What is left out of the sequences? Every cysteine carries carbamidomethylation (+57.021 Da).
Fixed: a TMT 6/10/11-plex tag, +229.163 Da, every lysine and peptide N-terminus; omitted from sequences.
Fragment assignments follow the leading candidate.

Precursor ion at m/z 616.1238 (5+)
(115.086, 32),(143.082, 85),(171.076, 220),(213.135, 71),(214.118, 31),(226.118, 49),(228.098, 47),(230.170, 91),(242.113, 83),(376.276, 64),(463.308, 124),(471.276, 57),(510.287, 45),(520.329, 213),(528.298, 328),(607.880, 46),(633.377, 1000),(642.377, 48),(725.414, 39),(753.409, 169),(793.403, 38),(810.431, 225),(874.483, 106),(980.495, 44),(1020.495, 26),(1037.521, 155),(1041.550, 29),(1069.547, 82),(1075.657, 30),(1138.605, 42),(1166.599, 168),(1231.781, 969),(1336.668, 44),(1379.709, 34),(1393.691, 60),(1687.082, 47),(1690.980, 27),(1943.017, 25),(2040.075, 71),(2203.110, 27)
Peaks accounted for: internal-GP(ox)-CO 143.082 | internal-GP(ox) 171.076 | internal-PQ 226.118 | internal-GP(ox)G 228.098 | intact tag 230.170 | internal-PSG 242.113 | y1+ 376.276 | y2+ 463.308 | b3+ 471.276 | b4-H2O+ 510.287 | y3+ 520.329 | b4+ 528.298 | y4+ 633.377 | a6+ 725.414 | b6+ 753.409 | b7-NH3+ 793.403 | b7+ 810.431 | y7+ 874.483 | b9+ 980.495 | b10-NH3+ 1020.495 | b10+ 1037.521 | y16+ 1943.017 | y17+ 2040.075 | b20+ 2203.110
Top candidate: GPSGPQGP(ox)GGPP(ox)GPKGNSGEP(ox)GAP(ox)GSK
Certainty: 35%

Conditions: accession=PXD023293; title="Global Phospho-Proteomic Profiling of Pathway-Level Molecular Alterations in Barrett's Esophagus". The sample analysed here came from Homo sapiens. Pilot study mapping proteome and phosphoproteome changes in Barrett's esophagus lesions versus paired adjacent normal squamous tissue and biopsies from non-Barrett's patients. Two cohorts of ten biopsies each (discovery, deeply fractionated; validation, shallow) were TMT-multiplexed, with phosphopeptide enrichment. Conditions of this sample: material: esophageal biopsy; multiplexed: Barrett's esophagus, paired adjacent normal and non-Barrett's control biopsies. enzyme=trypsin. Acquired on Q Exactive HF-X. Fragment peaks have been charge-reduced to 1+ wherever their charge could be determined.